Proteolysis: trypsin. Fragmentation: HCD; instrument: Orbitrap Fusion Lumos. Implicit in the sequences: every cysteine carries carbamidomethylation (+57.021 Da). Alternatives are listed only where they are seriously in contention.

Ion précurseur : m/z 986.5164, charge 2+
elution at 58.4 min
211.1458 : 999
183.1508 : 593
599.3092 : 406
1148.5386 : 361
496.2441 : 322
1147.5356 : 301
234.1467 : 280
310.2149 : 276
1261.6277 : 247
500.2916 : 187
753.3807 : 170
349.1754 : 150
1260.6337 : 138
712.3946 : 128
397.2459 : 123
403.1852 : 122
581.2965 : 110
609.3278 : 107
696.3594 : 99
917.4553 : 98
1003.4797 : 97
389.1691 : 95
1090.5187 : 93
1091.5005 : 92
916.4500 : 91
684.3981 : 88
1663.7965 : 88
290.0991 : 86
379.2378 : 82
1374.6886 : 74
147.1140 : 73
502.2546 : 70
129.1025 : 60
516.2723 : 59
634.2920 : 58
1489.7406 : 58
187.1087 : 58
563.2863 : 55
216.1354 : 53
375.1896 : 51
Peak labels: 129.10 -> y_1-H2O, 147.11 -> y_1, 183.15 -> a_2, 187.11 -> internal VS, 211.15 -> b_2, 216.14 -> y_2-H2O, 234.15 -> y_2, 290.10 -> internal SSD, 310.21 -> b_3, 349.18 -> y_3, 379.24 -> b_4-H2O, 389.17 -> internal VSSD, 397.25 -> b_4, 403.19 -> internal SSDI, 496.24 -> y_4, 581.30 -> b_6-H2O, 599.31 -> b_6, 609.33 -> y_5, 684.40 -> a_7, 696.36 -> y_6, 712.39 -> b_7, 753.38 -> y_7, 916.45 -> y_8, 917.46 -> y_8 isotope, 1003.48 -> y_9, 1090.52 -> y_10, 1147.54 -> y_11, 1148.54 -> y_11 isotope, 1260.63 -> y_12
Best match: PLVSSDIIGSSYGSIFDSK (prob. 0.90)
PTMs: none
Precursor error: +17.5 ppm
Share of listed intensity explained: 84%
Cleavages seen: 16 of 18
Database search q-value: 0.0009
Peptide ends: one end was not made by the enzyme